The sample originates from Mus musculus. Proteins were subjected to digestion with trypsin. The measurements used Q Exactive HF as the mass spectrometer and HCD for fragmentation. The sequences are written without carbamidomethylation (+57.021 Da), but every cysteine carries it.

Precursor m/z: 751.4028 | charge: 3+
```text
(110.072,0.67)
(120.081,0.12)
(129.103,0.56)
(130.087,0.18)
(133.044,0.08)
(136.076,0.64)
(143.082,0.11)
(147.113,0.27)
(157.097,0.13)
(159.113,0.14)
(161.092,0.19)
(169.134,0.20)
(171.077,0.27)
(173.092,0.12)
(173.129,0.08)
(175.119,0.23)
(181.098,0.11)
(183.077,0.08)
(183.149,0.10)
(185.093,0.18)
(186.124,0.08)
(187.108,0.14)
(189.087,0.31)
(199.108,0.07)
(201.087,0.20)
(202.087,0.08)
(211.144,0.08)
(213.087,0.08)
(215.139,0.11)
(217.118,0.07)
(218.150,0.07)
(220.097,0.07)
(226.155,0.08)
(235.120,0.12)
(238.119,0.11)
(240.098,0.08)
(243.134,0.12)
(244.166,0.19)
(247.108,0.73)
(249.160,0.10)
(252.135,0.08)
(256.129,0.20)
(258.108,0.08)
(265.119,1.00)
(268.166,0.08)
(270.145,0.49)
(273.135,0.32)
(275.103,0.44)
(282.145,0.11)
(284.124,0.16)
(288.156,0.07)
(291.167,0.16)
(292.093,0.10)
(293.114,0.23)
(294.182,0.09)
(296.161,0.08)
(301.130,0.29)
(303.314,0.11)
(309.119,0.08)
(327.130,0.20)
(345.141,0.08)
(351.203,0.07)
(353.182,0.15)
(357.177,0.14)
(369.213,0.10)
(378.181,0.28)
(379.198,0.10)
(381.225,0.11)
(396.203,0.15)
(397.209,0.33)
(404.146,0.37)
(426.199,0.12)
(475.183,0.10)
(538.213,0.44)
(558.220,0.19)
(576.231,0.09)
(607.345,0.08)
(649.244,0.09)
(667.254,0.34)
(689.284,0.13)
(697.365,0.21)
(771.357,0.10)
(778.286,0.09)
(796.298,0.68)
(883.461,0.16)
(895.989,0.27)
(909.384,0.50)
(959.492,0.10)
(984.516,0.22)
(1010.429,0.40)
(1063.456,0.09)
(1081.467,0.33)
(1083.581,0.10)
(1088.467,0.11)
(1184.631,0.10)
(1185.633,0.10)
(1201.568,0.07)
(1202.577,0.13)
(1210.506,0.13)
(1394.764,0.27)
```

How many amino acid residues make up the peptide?
Length: 22 residues.

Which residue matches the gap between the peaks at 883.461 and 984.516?
The peaks are 101.055 apart, matching threonine (T) with residue mass 101.048.

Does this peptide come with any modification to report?
None to report.

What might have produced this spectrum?
1) TSVSSPPTTPLTVTSVSTQHPK (confidence 99%)

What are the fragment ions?
y1 at 147.113; y2 at 244.166; y3 at 381.225; y6 at 697.365; y8 at 883.461; y9 at 984.516; y10 at 1083.581; y11 at 1184.631; y13 at 1394.764; y17++ at 895.989; b2 at 189.087; b3 at 288.156; y1-H2O at 129.103; y1-NH3 at 130.087; y2-H2O at 226.155; b2-H2O at 171.077; b3-H2O at 270.145; b4-H2O at 357.177; a2 at 161.092; SPP internal at 282.145; PPT internal at 296.161; PPTT internal at 397.209; PPTTPL internal at 607.345; imm(H) at 110.072; y11 13C at 1185.633
Probably co-isolated: EYEATLEECCAK/2 at m/z 751.81, with y2 at 218.150; b2 at 293.114; y3 at 378.181; y4 at 538.213; y5 at 667.254; y6 at 796.298; y7 at 909.384; y8 at 1010.429; y9 at 1081.467; y10 at 1210.506